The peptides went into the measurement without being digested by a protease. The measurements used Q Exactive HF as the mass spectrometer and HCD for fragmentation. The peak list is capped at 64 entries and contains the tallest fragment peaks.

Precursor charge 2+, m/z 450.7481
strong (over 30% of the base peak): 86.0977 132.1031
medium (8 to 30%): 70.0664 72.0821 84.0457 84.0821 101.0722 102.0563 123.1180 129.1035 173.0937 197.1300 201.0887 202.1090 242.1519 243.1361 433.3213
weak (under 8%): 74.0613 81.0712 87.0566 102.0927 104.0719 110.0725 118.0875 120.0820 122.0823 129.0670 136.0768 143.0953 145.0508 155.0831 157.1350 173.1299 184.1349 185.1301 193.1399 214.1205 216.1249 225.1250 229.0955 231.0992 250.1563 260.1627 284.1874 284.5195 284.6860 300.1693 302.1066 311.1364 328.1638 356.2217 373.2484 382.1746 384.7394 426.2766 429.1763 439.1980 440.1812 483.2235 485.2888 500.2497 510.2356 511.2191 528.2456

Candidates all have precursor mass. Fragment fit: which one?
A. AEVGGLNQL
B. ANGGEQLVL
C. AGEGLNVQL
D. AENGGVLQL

AENGGVLQL, labeled D.

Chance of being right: 99%
Peak assignments: [(72.08, "immonium V"), (84.05, "immonium E-H2O"), (86.10, "immonium L/I"), (87.06, "immonium N"), (101.07, "immonium Q"), (102.06, "immonium E"), (132.10, "y1"), (173.09, "a2"), (201.09, "b2"), (214.12, "int(GGV)"), (229.10, "int(NGG)"), (242.15, "y2-H2O"), (243.14, "y2-NH3"), (260.16, "y2"), (328.16, "int(NGGV)"), (356.22, "y3-NH3"), (373.25, "y3"), (429.18, "b5"), (500.25, "a6"), (510.24, "b6-H2O"), (511.22, "b6-NH3"), (528.25, "b6")]